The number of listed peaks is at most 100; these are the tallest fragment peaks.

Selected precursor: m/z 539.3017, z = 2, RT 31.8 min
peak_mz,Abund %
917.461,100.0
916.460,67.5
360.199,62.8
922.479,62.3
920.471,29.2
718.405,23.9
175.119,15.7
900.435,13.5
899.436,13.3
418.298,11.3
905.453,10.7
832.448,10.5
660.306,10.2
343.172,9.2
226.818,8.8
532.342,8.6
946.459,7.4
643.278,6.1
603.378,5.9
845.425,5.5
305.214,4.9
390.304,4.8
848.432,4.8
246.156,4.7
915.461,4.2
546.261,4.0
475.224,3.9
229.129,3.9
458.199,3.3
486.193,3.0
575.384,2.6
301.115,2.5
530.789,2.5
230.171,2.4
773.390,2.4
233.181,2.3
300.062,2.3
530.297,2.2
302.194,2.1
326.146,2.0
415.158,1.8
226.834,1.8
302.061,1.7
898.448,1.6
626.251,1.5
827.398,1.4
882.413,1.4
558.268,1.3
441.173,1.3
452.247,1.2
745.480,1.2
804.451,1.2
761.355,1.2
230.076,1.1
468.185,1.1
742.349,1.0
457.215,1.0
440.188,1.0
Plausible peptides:
- (+304.21)-INADNAR [fairly high]
PTMs: a TMTpro tag on the N-terminus
Formula: C38[13C]7H77N13[15N]2O15
Calculated mass: 1076.5899 Da
Matched intensity: 36%
Bond coverage: 6 of 6
From protein: Putative methyl accepting chemotaxis protein (Bd1340, Q6MNB9)
Measured neutral mass: 1076.589 Da
Residues the ladder does not order: none
Explained peaks: y3 at 360.199, b4 at 718.405, y1 at 175.119, b1 at 418.298, b5 at 832.448, y6 at 660.306, y3-NH3 at 343.172, b2 at 532.342, y6-NH3 at 643.278, b3 at 603.378, intact tag at 305.214, a1 at 390.304, y2 at 246.156, y5 at 546.261, y4 at 475.224, y2-NH3 at 229.129, y4-NH3 at 458.199, a3 at 575.384, int. NAD at 301.115, prec-NH3 2+ at 530.789, prec-H2O 2+ at 530.297, int. NADN at 415.158, a5 at 804.451, y4-H2O at 457.215

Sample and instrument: Sampled organism(s): Bdellovibrio bacteriovorus HD100. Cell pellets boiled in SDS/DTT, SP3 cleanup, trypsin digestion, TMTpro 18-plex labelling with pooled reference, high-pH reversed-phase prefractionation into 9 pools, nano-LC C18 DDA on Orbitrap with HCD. Conditions of this sample: strain: HD100 and K-12 MG1655; material: cell pellet; genotype: wild type; medium: Ca/HEPES buffer. Peptides were produced with trypsin as the protease. The mass spectrometer was Orbitrap Fusion Lumos.